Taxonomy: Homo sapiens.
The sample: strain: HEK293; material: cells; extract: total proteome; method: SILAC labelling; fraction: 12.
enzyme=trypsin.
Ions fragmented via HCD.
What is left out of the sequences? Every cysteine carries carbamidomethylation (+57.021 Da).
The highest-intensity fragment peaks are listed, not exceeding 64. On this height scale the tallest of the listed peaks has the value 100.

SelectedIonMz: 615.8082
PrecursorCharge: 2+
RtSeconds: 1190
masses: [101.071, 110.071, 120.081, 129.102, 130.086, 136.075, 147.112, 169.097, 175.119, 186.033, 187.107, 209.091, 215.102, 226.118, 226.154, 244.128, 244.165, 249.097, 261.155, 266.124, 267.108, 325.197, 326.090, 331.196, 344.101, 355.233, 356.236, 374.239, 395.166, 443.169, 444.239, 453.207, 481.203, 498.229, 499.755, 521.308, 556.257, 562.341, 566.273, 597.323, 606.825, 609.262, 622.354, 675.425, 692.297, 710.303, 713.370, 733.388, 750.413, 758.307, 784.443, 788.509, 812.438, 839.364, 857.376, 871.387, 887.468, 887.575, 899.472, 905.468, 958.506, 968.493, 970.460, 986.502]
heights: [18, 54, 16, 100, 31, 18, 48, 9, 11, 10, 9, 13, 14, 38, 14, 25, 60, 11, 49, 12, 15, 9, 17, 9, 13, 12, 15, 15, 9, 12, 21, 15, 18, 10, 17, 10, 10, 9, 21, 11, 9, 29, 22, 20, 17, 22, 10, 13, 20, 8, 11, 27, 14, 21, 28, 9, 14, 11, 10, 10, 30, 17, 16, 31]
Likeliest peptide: VDEHQTFLNK [firm]
Precursor error: -1.8 ppm
Intensity explained: 58%
Taxon: Homo sapiens
Measured neutral mass: 1229.602 Da
Stretches of unproven order: none
Ion assignments:
  101.07 imm Q
  110.07 imm H
  120.08 imm F
  129.10 y1-H2O
  130.09 y1-NH3
  147.11 y1
  187.11 a2
  215.10 b2
  244.13 y2-NH3
  249.10 int. EH-H2O
  261.16 y2
  266.12 int. HQ
  267.11 int. EH
  374.24 y3
  395.17 int. EHQ
  444.24 y7^2+
  453.21 a4
  481.20 b4
  499.76 y8-H2O^2+
  521.31 y4
  566.27 y9^2+
  609.26 b5
  622.35 y5
  692.30 b6-H2O
  710.30 b6
  733.39 y6-NH3
  750.41 y6
  839.36 b7-H2O
  857.38 b7
  887.47 y7
  970.46 b8